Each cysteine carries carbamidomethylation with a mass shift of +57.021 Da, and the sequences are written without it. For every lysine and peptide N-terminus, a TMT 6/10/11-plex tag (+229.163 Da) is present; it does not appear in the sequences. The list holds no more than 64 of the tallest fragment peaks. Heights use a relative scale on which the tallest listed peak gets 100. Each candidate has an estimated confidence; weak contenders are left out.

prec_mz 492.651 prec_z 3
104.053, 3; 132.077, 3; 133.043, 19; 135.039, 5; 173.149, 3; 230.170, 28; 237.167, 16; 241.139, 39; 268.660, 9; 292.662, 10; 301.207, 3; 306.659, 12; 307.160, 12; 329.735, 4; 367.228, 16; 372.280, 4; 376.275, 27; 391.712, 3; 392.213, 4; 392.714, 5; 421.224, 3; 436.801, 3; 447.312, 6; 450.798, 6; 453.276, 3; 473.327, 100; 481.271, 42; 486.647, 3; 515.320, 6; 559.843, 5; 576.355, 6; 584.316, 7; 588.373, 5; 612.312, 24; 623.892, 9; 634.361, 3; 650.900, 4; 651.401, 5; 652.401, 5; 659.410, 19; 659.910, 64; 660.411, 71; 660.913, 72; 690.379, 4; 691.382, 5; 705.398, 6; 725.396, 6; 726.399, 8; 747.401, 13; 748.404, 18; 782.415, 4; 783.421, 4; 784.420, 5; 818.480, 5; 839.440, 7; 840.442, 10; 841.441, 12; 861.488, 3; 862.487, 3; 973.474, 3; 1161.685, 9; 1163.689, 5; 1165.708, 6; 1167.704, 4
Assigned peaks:
  376.275 y1
  447.312 y2
  576.355 y3
  705.398 y4
  818.480 y5
  588.373 y6++
  301.207 b1
  329.735 b2++
  450.798 b4++
  515.320 b5++
  486.647 parent-H2O+++
  230.170 cleaved tag
ID: AKIEEAK
Confidence: probable
Modifications: only the fixed ones; Intensity explained: 13%; Neutral mass: 1474.931 Da
Looks chimeric with: HNMLGGCPK (3+), giving y2 473.327, b2 481.271, b3 612.312, y4 690.379, b4 725.396, y5 747.401, b5 782.415, b6 839.440

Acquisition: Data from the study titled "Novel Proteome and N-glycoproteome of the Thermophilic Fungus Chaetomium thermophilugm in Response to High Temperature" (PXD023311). The sample was obtained from Thermochaetoides thermophila. Experimental condition: strain: CGMCC 3.17990; material: mycelium; medium: CCM medium; time: 3 days growth; temperature: 30, 50 and 55 °C mixed in one TMT set; fraction: 1. The sample was digested using trypsin. Instrument: Q Exactive Plus (fragmentation by HCD).